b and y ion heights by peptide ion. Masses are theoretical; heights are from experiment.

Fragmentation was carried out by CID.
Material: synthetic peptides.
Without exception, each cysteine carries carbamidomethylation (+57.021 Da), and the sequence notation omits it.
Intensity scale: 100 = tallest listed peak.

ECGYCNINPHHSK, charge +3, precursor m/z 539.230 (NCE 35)
(234.145 2) [y2]  (254.635 3) [y4^2]  (290.081 3) [b2]
(303.161 13) [y5^2]  (360.183 28) [y6^2]  (371.204 2) [y3]
(416.725 6) [y7^2]  (473.746 29) [y8^2]  (508.263 8) [y4]
(510.165 6) [b4]  (553.762 91) [y9^2]  (605.315 7) [y5]
(635.293 18) [y10^2]  (663.804 100) [y11^2]  (670.196 3) [b5]
(691.772 7) [b11^2]  (719.358 4) [y6]  (735.288 3) [b12^2]
(743.819 2) [y12^2]  (784.239 1) [b6]  (897.323 3) [b7]

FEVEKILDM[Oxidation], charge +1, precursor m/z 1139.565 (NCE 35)
(376.187 2) [b3]  (505.229 7) [b4]  (633.324 8) [b5]
(635.343 5) [y5]  (746.408 44) [b6]  (764.386 3) [y6]
(859.492 28) [b7]  (863.454 4) [y7]  (974.519 100) [b8]

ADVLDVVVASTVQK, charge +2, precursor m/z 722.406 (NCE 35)
(275.171 4) [y2]  (286.140 5) [b3]  (374.240 8) [y3]
(399.224 5) [b4]  (416.250 4) [y8^2]  (465.785 3) [y9^2]
(475.287 70) [y4]  (514.251 11) [b5]  (523.298 3) [y10^2]
(562.320 88) [y5]  (579.840 5) [y11^2]  (613.319 36) [b6]
(629.374 8) [y12^2]  (633.357 64) [y6]  (686.888 4) [y13^2]
(712.388 100) [b7]  (732.425 51) [y7]  (811.456 45) [b8]
(831.493 46) [y8]  (882.493 92) [b9]  (930.562 15) [y9]
(969.525 59) [b10]  (1045.589 19) [y10]  (1070.573 5) [b11]
(1158.673 11) [y11]  (1169.641 7) [b12]  (1297.700 12) [b13]

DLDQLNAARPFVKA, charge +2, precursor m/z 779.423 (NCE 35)
(229.118 3) [b2]  (317.218 4) [y3]  (344.145 15) [b3]
(464.287 1) [y4]  (472.204 20) [b4]  (487.283 1) [y9^2]
(499.257 3) [b9^2]  (543.825 5) [y10^2]  (547.783 1) [b10^2]
(561.340 38) [y5]  (585.288 17) [b5]  (607.854 31) [y11^2]
(621.317 7) [b11^2]  (665.367 31) [y12^2]  (670.852 17) [b12^2]
(699.331 21) [b6]  (717.441 31) [y6]  (721.909 63) [y13^2]
(734.899 100) [b13^2]  (770.368 29) [b7]  (788.478 23) [y7]
(841.405 8) [b8]  (859.515 26) [y8]  (973.558 58) [y9]
(997.506 93) [b9]  (1086.642 21) [y10]  (1214.700 4) [y11]
(1241.627 14) [b11]  (1329.727 3) [y12]  (1340.696 55) [b12]

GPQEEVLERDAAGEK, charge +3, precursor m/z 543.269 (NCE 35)
(283.140 3) [b3]  (333.177 1) [y3]  (373.693 4) [y7^2]
(404.214 2) [y4]  (412.183 4) [b4]  (438.215 11) [y8^2]
(475.251 6) [y5]  (494.757 14) [y9^2]  (519.764 4) [b9^2]
(577.278 3) [b10^2]  (590.278 4) [y6]  (608.812 19) [y11^2]
(612.796 2) [b11^2]  (640.294 3) [b6]  (648.315 2) [b12^2]
(673.333 100) [y12^2]  (676.826 2) [b13^2]  (737.363 67) [y13^2]
(741.347 3) [b14^2]  (753.378 2) [b7]  (875.422 1) [y8]
(882.420 1) [b8]

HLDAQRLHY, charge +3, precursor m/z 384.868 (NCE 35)
(182.081 38) [y1]  (251.150 22) [b2]  (294.666 2) [y4^2]
(319.140 9) [y2]  (358.696 2) [y5^2]  (361.191 18) [b6^2]
(366.177 28) [b3]  (394.214 43) [y6^2]  (417.733 30) [b7^2]
(432.224 3) [y3]  (437.214 2) [b4]  (451.728 31) [y7^2]
(486.262 100) [b8^2]  (508.270 44) [y8^2]  (588.325 4) [y4]
(721.374 6) [b6]  (834.458 5) [b7]

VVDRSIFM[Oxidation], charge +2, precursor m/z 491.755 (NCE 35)
(166.053 21) [y1]  (199.144 16) [b2]  (313.122 62) [y2]
(314.171 11) [b3]  (409.232 2) [b7^2]  (426.206 4) [y3]
(442.221 6) [y7^2]  (470.272 8) [b4]  (513.238 3) [y4]
(557.304 4) [b5]  (669.339 7) [y5]  (670.388 87) [b6]
(784.366 100) [y6]  (817.457 75) [b7]  (883.434 6) [y7]

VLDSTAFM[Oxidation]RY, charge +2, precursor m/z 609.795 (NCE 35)
(182.081 4) [y1]  (213.160 21) [b2]  (328.187 20) [b3]
(338.182 20) [y2]  (352.165 1) [y5^2]  (402.689 6) [y6^2]
(415.219 11) [b4]  (446.205 6) [y7^2]  (485.218 31) [y3]
(503.719 11) [y8^2]  (516.266 13) [b5]  (519.258 75) [b9^2]
(560.261 18) [y9^2]  (587.304 63) [b6]  (632.286 83) [y4]
(703.323 70) [y5]  (734.372 10) [b7]  (804.371 24) [y6]
(881.407 8) [b8]  (891.403 30) [y7]  (1006.430 100) [y8]
(1037.508 8) [b9]  (1119.514 3) [y9]

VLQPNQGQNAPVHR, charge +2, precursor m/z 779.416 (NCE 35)
(312.178 5) [y2]  (341.218 5) [b3]  (411.246 1) [y3]
(508.299 31) [y4]  (560.784 2) [y10^2]  (579.336 8) [y5]
(609.310 100) [y11^2]  (673.340 10) [y12^2]  (680.373 3) [b6]
(693.379 8) [y6]  (821.438 6) [y7]  (865.453 2) [b8]
(878.459 11) [y8]  (979.496 2) [b9]  (1006.518 4) [y9]
(1050.533 9) [b10]  (1120.561 2) [y10]  (1217.613 41) [y11]
(1246.654 3) [b12]  (1383.713 5) [b13]

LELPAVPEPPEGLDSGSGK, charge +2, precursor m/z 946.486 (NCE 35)
(524.308 2) [b5]  (623.376 37) [b6]  (635.302 3) [y13^2]
(684.836 2) [y14^2]  (720.429 2) [b7]  (768.881 37) [y16^2]
(825.423 13) [y17^2]  (849.472 6) [b8]  (1043.577 14) [b10]
(1172.620 2) [b11]  (1269.596 100) [y13]  (1368.664 4) [y14]
(1536.754 2) [y16]

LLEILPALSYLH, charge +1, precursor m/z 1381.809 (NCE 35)
(432.224 3) [y3]  (469.302 6) [b4]  (519.256 11) [y4]
(582.386 7) [b5]  (632.340 11) [y5]  (703.377 5) [y6]
(750.476 18) [b7]  (800.430 100) [y7]  (863.560 16) [b8]
(913.514 20) [y8]  (950.592 11) [b9]  (1026.598 14) [y9]
(1113.655 60) [b10]  (1155.641 12) [y10]  (1226.740 36) [b11]
(1268.725 3) [y11]

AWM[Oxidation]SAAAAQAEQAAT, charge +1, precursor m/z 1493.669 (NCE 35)
(519.241 1) [y5]  (634.265 3) [b6]  (705.302 7) [b7]
(718.337 2) [y7]  (776.340 11) [b8]  (789.374 4) [y8]
(860.411 2) [y9]  (904.398 11) [b9]  (931.448 3) [y10]
(975.435 20) [b10]  (1089.517 1) [y12]  (1104.478 20) [b11]
(1232.536 27) [b12]  (1236.552 3) [y13]  (1303.574 85) [b13]
(1374.611 100) [b14]

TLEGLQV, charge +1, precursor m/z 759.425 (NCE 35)
(246.145 11) [y2]  (344.182 5) [b3]  (359.229 4) [y3]
(401.203 8) [b4]  (416.250 9) [y4]  (514.287 68) [b5]
(545.293 39) [y5]  (642.346 100) [b6]  (658.377 1) [y6]